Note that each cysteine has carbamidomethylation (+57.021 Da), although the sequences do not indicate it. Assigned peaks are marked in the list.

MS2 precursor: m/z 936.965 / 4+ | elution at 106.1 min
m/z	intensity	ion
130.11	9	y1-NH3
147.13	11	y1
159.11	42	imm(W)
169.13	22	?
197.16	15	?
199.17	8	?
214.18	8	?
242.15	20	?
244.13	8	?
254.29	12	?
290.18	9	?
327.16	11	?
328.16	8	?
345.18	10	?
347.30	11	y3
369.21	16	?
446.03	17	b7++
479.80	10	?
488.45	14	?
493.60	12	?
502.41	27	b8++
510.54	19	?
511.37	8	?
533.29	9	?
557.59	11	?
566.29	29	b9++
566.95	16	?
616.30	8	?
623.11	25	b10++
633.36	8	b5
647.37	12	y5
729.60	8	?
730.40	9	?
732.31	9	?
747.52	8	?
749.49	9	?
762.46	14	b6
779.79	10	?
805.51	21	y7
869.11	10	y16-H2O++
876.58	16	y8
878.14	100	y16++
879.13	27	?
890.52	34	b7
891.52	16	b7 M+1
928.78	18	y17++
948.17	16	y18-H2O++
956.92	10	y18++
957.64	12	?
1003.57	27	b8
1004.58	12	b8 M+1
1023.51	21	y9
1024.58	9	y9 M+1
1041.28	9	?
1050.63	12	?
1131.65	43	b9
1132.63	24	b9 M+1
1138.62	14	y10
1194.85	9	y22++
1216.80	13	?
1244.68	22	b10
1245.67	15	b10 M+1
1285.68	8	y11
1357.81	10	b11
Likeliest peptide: FDRLTEQLQILTGMWGTPVGDTFDFAGTHYTVK (prob. 0.99)
PTMs: none
Share of listed intensity explained: 63%
Protein match: Monooxygenase (MSMEG_0702, A0QQC1)
Organism: Mycolicibacterium smegmatis
Precursor neutral mass: 3743.831 Da
Order not fixed by the main ion series: F1-T5, T12-W15, P18-T22, G27-T28, H29-Y30, T31-V32

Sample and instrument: Material from Mycolicibacterium smegmatis was analysed. Recorded for this sample: material: whole cells; medium: Middlebrook 7H9; time: mid-exponential phase (OD600 0.8); genotype: wild type. Enzymatic digestion was performed using trypsin. The spectra were recorded on Orbitrap Fusion. Expect fragment mass errors of up to 0.5 m/z.